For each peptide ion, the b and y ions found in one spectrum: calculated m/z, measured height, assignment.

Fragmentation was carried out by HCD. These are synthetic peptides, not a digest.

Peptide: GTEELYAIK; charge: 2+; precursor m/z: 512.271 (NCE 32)
* 147.1128 -> 599 <y1>
* 159.0764 -> 589 <b2>
* 260.1969 -> 380 <y2>
* 288.1190 -> 50 <b3>
* 304.1943 -> 50 <y5++>
* 331.2340 -> 639 <y3>
* 417.1616 -> 70 <b4>
* 483.7608 -> 40 <y8++>
* 494.2973 -> 689 <y4>
* 530.2457 -> 20 <b5>
* 607.3813 -> 619 <y5>
* 736.4240 -> 819 <y6>
* 764.3461 -> 10 <b7>
* 865.4666 -> 999 <y7>

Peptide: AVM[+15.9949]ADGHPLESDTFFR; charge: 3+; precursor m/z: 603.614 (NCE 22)
* 171.1128 -> 440 <b2>
* 318.1482 -> 220 <b3>
* 389.1853 -> 20 <b4>
* 454.7184 -> 20 <b9++>
* 469.2558 -> 10 <y3>
* 504.2122 -> 20 <b5>
* 519.2397 -> 20 <b10++>
* 556.2745 -> 140 <y9++>
* 570.3035 -> 40 <y4>
* 624.8040 -> 10 <y10++>
* 653.3148 -> 80 <y11++>
* 685.3304 -> 10 <y5>
* 698.2927 -> 30 <b7>
* 710.8282 -> 120 <y12++>
* 746.3468 -> 500 <y13++>
* 772.3624 -> 30 <y6>
* 819.8645 -> 999 <y14++>
* 901.4050 -> 30 <y7>
* 1111.5419 -> 60 <y9>

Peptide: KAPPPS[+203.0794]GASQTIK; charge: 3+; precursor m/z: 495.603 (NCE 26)
* 147.1128 -> 750 <y1>
* 200.1394 -> 727 <b2>
* 246.1525 -> 182 <b5++>
* 260.1969 -> 363 <y2>
* 297.1921 -> 613 <b3>
* 361.2445 -> 114 <y3>
* 394.2449 -> 908 <b4>
* 576.3351 -> 431 <y5>
* 647.3723 -> 182 <y6>
* 704.3937 -> 999 <y7>

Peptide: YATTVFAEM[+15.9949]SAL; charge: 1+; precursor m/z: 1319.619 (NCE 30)
* 235.1077 -> 634 <b2>
* 336.1554 -> 423 <b3>
* 437.2065 -> 999 <y4>
* 566.2490 -> 788 <y5>
* 637.2861 -> 596 <y6>
* 683.3399 -> 538 <b6>
* 754.3770 -> 384 <b7>
* 784.3546 -> 480 <y7>
* 883.4230 -> 480 <y8>

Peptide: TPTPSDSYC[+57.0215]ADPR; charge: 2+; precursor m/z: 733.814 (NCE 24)
* 199.1077 -> 80 <b2>
* 272.1717 -> 999 <y2>
* 300.1554 -> 60 <b3>
* 584.2404 -> 90 <y10++>
* 599.2672 -> 20 <b6>
* 634.7642 -> 100 <y11++>
* 683.2906 -> 40 <y12++>
* 781.3298 -> 10 <y6>
* 868.3618 -> 30 <y7>
* 983.3887 -> 10 <y8>
* 1070.4208 -> 20 <y9>
* 1167.4735 -> 190 <y10>
* 1195.4572 -> 539 <b11>
* 1268.5212 -> 40 <y11>